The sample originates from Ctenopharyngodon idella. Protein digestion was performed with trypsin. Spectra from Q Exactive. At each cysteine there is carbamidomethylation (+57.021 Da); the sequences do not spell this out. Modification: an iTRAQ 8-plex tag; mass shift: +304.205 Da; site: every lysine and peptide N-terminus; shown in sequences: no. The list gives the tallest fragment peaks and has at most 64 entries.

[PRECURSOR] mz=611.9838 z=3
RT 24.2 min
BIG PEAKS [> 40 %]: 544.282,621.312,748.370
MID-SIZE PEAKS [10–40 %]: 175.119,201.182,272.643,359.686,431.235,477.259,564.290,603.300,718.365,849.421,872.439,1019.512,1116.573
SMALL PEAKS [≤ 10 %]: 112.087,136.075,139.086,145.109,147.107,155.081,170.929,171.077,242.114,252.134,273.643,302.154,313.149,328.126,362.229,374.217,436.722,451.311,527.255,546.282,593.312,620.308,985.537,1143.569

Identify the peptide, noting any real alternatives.
GDSGPPGLTGFP(ox)GAAGR
Conf.: probable, 90%
Also possible: none close

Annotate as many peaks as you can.
| m/z | ion |
|---|---|
| 112.09 | immonium R-NH3 |
| 155.08 | int(GP) |
| 171.08 | int(P(ox)G) |
| 175.12 | y1 |
| 242.11 | int(SGP) |
| 252.13 | int(GPP) |
| 272.64 | y6^2 |
| 313.15 | int(P(ox)GAA) |
| 362.23 | b1 |
| 374.22 | y4 |
| 431.24 | y5 |
| 477.26 | b2 |
| 527.26 | y6-NH3 |
| 544.28 | y6 |
| 546.28 | b3-H2O |
| 564.29 | b3 |
| 603.30 | b4-H2O |
| 621.31 | b4 |
| 718.37 | b5 |
| 748.37 | y8 |
| 849.42 | y9 |
| 872.44 | b7 |
| 1116.57 | y12 |